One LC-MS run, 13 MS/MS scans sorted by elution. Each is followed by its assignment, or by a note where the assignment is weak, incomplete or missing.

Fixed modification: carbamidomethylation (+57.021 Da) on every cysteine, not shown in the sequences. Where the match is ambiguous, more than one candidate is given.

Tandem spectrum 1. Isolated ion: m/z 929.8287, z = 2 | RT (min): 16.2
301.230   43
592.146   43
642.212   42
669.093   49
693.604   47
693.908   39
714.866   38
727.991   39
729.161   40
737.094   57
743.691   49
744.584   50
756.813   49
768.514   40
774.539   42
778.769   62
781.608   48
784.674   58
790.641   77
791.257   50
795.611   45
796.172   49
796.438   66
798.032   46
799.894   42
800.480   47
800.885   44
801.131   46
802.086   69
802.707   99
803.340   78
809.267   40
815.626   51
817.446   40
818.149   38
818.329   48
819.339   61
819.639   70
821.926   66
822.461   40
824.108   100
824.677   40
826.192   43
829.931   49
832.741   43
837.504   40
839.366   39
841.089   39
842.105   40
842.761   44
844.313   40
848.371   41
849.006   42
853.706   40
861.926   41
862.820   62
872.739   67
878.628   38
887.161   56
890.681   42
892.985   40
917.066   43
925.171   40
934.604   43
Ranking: none found

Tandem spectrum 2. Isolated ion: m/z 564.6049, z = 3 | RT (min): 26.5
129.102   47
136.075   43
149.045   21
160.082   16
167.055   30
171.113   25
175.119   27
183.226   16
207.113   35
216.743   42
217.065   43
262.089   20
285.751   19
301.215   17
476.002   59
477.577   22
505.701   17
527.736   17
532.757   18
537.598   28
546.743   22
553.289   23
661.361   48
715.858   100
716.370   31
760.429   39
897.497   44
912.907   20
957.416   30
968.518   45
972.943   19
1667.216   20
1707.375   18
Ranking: {"M[Oxidation]NPNNHAHVNSTLAR": "99%"}
Elemental formula: C68H110N26O23S; Bonds covered: 7 of 14; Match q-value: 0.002; Source protein: Alpha-glucosidase (susB, D8E0L9); Protein's organism: Segatella baroniae
Identified fragments: 175.119 y1; 661.361 y6; 760.429 y7; 897.497 y8; 968.518 y9; 553.289 y10++; 715.858 y13++; 477.577 y13+++; 262.089 b2

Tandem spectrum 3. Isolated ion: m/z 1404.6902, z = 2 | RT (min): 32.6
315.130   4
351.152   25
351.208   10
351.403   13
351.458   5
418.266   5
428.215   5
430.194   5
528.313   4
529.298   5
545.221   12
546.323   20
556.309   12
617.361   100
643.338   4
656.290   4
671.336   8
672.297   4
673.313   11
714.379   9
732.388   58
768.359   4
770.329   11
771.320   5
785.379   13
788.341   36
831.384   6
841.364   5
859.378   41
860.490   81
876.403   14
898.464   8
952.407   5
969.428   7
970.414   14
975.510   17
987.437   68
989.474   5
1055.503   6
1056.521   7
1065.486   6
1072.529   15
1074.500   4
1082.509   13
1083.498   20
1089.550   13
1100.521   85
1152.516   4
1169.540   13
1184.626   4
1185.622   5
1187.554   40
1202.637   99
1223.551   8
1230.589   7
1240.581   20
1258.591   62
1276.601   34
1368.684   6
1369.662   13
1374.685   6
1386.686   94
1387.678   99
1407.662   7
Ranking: no peptide assigned

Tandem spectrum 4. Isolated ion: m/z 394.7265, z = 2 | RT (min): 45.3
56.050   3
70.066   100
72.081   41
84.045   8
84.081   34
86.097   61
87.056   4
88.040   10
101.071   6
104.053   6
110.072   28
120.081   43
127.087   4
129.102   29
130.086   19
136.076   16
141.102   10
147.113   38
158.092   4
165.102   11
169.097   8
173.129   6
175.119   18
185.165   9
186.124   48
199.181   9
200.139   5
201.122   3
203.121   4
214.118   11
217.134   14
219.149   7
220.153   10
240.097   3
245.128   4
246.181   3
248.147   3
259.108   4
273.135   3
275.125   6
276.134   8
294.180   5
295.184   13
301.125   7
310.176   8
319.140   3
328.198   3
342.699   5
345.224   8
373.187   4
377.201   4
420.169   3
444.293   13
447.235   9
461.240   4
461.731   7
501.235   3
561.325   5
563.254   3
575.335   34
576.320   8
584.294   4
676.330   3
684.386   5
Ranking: {"NVMVGIR": "65%"}
Identified fragments: 175.119 y1; 345.224 y3; 444.293 y4; 575.335 y5; 214.118 b2; 158.092 y1-NH3; 328.198 y3-NH3; 87.056 a1; 186.124 a2; 72.081 imm V; 86.097 imm L/I; 104.053 imm M

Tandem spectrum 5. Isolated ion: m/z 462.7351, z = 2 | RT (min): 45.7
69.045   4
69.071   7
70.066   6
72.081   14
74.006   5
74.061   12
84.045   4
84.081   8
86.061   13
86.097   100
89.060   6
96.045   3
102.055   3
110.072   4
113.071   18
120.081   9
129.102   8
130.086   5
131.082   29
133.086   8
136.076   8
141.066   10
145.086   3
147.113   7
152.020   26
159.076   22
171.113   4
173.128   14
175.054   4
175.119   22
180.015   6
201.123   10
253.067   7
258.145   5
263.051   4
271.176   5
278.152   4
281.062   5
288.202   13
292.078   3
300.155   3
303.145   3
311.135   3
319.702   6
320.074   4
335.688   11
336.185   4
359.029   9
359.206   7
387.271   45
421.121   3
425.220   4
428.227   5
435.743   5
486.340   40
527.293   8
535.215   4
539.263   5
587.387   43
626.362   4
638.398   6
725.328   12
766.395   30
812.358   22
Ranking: not identified
Part of the spectrum fits: ISGENFMK [z=2] - 147.113 y1; 201.123 b2; 258.145 b3; 278.152 y2; 425.220 y3; 539.263 y4; 725.328 y6; 812.358 y7

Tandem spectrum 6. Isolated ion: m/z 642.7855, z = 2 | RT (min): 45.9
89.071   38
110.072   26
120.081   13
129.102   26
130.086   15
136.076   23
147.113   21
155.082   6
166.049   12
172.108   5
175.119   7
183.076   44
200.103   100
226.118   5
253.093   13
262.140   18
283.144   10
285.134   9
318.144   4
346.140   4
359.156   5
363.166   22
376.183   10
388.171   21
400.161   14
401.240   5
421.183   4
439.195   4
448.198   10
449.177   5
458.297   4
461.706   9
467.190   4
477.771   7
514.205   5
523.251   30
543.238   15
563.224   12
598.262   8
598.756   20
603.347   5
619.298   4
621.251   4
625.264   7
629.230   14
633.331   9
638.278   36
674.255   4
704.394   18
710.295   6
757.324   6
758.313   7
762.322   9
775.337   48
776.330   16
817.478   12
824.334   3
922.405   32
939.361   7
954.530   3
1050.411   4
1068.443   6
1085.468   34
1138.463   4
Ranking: unidentified

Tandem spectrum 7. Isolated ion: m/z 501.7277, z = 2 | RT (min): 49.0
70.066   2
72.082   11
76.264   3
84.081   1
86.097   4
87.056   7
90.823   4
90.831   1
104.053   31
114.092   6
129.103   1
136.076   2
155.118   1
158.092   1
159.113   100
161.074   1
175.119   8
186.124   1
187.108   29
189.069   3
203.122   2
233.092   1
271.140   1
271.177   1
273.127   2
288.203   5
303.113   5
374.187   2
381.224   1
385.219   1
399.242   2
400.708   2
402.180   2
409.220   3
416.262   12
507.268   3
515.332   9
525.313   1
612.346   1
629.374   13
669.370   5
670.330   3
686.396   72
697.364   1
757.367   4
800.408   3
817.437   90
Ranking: {"GGMSYANFR": "80%"}
Identified fragments: 175.119 y1; 507.268 y4; 670.330 y5; 757.367 y6; 158.092 y1-NH3; 87.056 a2; 104.053 imm M; 136.076 imm Y
Probable co-eluting peptide: SVMGNVQLR [z=2] - 187.108 b2; 288.203 y2; 416.262 y3; 515.332 y4; 629.374 y5; 686.396 y6; 817.437 y7

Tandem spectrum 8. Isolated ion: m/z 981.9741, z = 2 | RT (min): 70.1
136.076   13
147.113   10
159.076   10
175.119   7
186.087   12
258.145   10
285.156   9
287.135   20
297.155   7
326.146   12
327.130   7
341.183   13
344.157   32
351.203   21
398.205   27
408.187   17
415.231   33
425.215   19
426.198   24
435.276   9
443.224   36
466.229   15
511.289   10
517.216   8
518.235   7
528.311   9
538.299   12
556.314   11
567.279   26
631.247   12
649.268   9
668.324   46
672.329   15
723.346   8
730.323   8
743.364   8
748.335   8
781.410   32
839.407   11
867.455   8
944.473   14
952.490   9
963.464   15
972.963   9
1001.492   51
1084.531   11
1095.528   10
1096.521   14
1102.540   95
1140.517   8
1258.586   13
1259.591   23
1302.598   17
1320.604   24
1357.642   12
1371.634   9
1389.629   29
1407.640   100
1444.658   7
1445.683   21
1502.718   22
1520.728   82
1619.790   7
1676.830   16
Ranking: unassigned

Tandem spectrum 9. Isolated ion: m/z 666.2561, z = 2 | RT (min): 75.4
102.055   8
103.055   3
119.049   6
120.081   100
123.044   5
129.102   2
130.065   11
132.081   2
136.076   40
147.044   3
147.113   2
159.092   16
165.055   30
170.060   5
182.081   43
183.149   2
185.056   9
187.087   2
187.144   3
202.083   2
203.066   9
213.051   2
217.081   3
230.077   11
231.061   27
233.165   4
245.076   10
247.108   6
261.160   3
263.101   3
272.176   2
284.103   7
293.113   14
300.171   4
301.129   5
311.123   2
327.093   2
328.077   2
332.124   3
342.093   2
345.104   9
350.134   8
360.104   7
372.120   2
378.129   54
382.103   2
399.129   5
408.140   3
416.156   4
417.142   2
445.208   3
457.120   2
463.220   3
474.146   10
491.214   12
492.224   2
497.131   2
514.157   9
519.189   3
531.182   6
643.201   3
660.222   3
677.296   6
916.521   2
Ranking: {"DDFLWNDDEY": "85%"}
Elemental formula: C60H74N12O23; Bonds covered: 6 of 9; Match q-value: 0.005; Source protein: DUF2795 domain-containing protein (PBR_2310, D8DU45); Protein's organism: Segatella baroniae
Identified fragments: 182.081 y1; 311.123 y2; 231.061 b2; 378.129 b3; 491.214 b4; 677.296 b5; 293.113 y2-H2O; 408.140 y3-H2O; 213.051 b2-H2O; 203.066 a2; 350.134 a3; 463.220 a4; 202.083 ND-CO internal; 217.081 DE-CO internal; 230.077 ND internal; 233.165 FL-CO internal; 245.076 DE internal; 261.160 FL internal; 263.101 DF internal; 272.176 LW-CO internal; 300.171 LW internal; 301.129 WN internal; 342.093 DDE-H2O internal; 345.104 NDD internal; 360.104 DDE internal; 416.156 WND internal; 474.146 NDDE internal; 531.182 WNDD internal; 102.055 imm E; 120.081 imm F; 136.076 imm Y; 159.092 imm W

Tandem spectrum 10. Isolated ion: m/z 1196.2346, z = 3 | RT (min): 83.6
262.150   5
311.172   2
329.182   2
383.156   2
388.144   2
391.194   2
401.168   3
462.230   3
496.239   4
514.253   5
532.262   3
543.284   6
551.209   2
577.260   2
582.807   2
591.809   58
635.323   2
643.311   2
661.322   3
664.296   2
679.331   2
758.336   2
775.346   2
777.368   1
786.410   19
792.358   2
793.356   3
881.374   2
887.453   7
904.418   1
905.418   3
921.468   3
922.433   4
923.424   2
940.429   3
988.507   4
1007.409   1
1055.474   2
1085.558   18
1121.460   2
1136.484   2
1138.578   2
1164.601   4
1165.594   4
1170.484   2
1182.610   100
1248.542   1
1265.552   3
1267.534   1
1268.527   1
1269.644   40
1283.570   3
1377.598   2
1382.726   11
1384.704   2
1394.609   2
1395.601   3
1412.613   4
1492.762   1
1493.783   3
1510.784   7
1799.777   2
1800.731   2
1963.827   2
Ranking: no confident match

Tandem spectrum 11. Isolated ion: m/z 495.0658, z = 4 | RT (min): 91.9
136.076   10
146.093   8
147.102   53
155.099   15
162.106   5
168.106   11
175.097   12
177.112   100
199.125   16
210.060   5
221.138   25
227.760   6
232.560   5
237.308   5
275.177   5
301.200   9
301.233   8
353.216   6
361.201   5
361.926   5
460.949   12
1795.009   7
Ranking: unknown

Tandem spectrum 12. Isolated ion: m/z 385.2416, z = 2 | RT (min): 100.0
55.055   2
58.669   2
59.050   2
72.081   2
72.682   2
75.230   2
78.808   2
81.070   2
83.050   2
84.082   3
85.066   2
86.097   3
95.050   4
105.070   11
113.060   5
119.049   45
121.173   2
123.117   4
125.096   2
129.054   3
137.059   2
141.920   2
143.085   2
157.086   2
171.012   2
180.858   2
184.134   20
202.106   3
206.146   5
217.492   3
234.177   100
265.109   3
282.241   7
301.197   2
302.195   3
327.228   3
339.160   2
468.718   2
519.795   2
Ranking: no peptide assigned

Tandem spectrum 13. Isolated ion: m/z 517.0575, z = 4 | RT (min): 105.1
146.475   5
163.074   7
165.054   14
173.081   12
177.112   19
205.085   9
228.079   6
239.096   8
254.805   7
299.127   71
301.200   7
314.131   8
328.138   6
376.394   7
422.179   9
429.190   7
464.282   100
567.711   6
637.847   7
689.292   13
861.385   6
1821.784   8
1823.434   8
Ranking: unassigned

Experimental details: The sample analysed here came from Segatella baroniae B14. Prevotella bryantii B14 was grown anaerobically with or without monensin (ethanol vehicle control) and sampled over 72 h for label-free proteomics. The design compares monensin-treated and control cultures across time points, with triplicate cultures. Protein extraction, SDS-PAGE, in-gel tryptic digest, STAGE tips; nano-LC (C18, 110 min gradient) on Q Exactive HF-X, label-free quantification with MaxQuant. Digestion: trypsin. Fragmentation used: HCD.